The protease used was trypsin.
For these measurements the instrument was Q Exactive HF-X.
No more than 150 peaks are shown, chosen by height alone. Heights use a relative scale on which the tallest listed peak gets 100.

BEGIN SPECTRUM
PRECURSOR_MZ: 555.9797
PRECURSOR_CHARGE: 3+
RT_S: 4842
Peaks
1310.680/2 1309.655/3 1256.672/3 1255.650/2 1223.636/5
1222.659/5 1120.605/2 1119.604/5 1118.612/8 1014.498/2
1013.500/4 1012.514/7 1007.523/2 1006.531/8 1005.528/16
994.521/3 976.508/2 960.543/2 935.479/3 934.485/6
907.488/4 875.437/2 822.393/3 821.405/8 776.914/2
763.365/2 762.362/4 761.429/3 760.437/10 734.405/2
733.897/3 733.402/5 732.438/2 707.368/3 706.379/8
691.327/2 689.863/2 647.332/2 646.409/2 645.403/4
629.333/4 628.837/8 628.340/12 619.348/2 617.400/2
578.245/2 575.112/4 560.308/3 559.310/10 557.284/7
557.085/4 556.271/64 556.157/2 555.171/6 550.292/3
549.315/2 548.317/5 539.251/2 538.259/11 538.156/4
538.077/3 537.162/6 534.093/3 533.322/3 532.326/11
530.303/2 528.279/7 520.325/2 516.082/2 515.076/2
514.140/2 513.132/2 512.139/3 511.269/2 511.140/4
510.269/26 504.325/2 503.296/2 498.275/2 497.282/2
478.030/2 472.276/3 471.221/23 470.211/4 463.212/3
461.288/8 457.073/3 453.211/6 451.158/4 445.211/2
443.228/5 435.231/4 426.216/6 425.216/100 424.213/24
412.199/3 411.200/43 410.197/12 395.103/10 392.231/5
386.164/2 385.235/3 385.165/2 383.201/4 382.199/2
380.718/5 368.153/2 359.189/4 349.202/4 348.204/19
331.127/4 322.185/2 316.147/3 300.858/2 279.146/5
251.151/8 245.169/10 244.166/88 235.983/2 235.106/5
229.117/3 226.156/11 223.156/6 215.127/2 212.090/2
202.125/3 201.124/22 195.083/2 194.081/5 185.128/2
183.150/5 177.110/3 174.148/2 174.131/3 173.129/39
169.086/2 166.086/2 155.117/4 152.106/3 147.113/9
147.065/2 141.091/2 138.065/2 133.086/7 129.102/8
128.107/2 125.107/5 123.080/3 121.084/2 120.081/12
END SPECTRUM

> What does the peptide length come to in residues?
Length: 15 residues.

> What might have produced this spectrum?
LSPIHIALN[Deamidated]FSLDPK
Confidence: 0.99

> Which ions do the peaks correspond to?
{"244.166": "y2", "411.200": "y7 2+", "173.129": "a2", "201.124": "b2", "348.204": "PIH internal", "1005.528": "y9", "120.081": "imm(F)", "628.340": "y11 2+", "226.156": "y2-H2O", "532.326": "PIHIA internal", "559.310": "y5", "245.169": "y2 13C", "147.113": "y1", "1118.612": "y10", "1006.531": "y9 13C", "461.288": "PIHI internal", "706.379": "y6", "821.405": "y7", "628.837": "y11 2+ 13C", "129.102": "y1-H2O", "934.485": "y8", "548.317": "b5", "733.402": "y13 2+", "629.333": "y11 2+ 13C2", "359.189": "y3", "174.131": "a2 13C", "472.276": "y4", "202.125": "b2 13C", "560.308": "y5 13C", "733.897": "y13 2+ 13C", "734.405": "y13 2+ 13C2", "732.438": "b7", "776.914": "y14 2+", "1255.650": "y11", "520.325": "a5", "322.185": "HIA internal", "960.543": "b9", "121.084": "imm(F) 13C", "530.303": "b5-H2O"}

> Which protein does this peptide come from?
Integrin alpha-5 (Itga5, A0A061IJ01), residues 604 to 618; it is shared, with other genes numbering 2.

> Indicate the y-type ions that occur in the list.
y1, y2, y3, y4, y5, y6, y7, y8, y9, y10, y11, y13 and y14.